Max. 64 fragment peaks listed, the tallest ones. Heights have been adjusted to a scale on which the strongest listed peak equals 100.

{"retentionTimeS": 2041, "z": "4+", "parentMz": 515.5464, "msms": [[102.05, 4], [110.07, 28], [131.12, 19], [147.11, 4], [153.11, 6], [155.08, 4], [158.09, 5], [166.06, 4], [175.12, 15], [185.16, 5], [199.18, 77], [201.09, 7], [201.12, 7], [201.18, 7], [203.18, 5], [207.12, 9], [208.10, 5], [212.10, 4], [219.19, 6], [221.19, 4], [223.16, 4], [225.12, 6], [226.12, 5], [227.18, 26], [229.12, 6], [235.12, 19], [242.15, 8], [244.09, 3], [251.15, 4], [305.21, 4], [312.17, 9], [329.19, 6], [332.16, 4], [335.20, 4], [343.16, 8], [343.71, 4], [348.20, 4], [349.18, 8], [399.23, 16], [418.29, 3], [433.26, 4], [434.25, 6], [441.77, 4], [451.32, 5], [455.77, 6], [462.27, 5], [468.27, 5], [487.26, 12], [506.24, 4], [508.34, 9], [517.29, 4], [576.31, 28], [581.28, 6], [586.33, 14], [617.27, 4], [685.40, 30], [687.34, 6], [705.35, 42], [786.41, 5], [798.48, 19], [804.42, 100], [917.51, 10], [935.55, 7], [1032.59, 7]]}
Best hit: (itraq8)-IHNQIPQITSDGK(itraq8) (0.90)
Mods: an iTRAQ 8-plex tag on the N-terminus and an iTRAQ 8-plex tag on K13 | Elemental formula: C76[13C]14H151N25[15N]2O27 | Precursor mass error: -5.7 ppm | Matched intensity: 10% | Neutral mass: 2058.156 Da | Order not fixed by the main ion series: H2-N3, P6-D11
Ion assignments: {"110.07": "immonium H", "335.20": "b3 2+", "399.23": "b4 2+", "418.29": "b1", "451.32": "y1", "455.77": "b5 2+", "508.34": "y2"}

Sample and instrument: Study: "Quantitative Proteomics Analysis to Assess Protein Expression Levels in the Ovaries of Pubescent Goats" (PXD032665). In terms of species, the sample is from Capra hircus. The proteins were cleaved with trypsin. Spectrometer: Q Exactive HF.